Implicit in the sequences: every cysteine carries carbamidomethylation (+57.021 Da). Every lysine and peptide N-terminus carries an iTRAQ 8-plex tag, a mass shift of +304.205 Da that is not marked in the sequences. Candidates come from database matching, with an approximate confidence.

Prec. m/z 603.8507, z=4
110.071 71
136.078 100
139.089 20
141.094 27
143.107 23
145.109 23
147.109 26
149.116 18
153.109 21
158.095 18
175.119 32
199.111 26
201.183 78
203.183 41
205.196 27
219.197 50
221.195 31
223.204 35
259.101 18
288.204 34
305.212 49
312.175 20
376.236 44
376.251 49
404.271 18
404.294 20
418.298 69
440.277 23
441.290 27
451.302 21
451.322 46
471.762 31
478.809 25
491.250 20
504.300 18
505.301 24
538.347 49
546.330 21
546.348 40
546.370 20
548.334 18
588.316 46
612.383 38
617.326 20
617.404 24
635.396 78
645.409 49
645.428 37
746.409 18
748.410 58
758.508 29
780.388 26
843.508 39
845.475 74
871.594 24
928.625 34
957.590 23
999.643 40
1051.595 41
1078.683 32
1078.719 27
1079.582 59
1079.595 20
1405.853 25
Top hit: LQVLLGAHSLSQPEPSK - almost certain
Modifications: only the fixed ones
Calculated mass: 2411.3998 Da
Mass error: -10.8 ppm
Matched intensity: 29%
Backbone bonds with an ion: 11 of 16
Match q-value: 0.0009
Species: Felis catus
Measured neutral mass: 2411.374 Da
Identified fragments: 635.396 -> y3, 110.071 -> immonium H, 418.298 -> b1, 305.212 -> intact tag, 538.347 -> y2, 451.322 -> y1, 546.348 -> b2, 999.643 -> b7, 612.383 -> b9 2+, 645.428 -> b3, 928.625 -> b6, 758.508 -> b4, 1405.853 -> b11-H2O, 617.404 -> y3-H2O, 871.594 -> b5

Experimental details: The sample was prepared from Felis catus. The sample: time: 7 days post-infection. The digestion used trypsin. Spectrometer: TripleTOF 5600.